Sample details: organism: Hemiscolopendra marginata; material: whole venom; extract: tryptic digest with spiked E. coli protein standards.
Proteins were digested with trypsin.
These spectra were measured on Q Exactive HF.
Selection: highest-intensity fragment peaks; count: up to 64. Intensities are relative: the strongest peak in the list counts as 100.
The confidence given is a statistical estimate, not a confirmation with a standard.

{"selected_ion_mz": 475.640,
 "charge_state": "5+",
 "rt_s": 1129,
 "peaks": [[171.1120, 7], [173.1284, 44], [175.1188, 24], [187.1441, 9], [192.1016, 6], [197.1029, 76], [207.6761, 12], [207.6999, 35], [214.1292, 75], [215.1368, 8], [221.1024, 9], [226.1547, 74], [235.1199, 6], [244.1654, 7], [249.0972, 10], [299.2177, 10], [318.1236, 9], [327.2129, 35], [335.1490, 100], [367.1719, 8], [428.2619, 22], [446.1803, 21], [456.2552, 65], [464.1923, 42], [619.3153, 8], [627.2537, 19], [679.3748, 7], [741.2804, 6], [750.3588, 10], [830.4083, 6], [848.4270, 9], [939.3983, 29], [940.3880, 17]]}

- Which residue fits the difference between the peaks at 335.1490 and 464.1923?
  A residue mass of 129.0426, that of glutamate (E), matches the observed gap of 129.0433.

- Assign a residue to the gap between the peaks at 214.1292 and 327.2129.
  The gap is 113.0837, which matches leucine or isoleucine (L/I), residue mass 113.0841.

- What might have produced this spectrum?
  GRIEYTQHPKPKPTNYEC(cam)R
Estimated confidence: secure, 99%
Close rivals: nothing close

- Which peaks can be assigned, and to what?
  335.1490: y2, 197.1029: b2-NH3, 214.1292: b2, 226.1547: internal-PK, 456.2552: b4, 464.1923: y3, 327.2129: b3, 939.3983: y7, 175.1188: y1, 428.2619: a4, 446.1803: y3-H2O, 627.2537: y4, 299.2177: a3, 318.1236: y2-NH3, 848.4270: b7, 619.3153: b5, 367.1719: internal-TQH, 830.4083: b7-H2O, 235.1199: internal-HP

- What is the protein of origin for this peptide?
  SLPTX15 (A0A646QEE0, Hemiscolopendra marginata), residues 24 to 42.

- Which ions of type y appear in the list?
  y1, y2, y3, y4 and y7.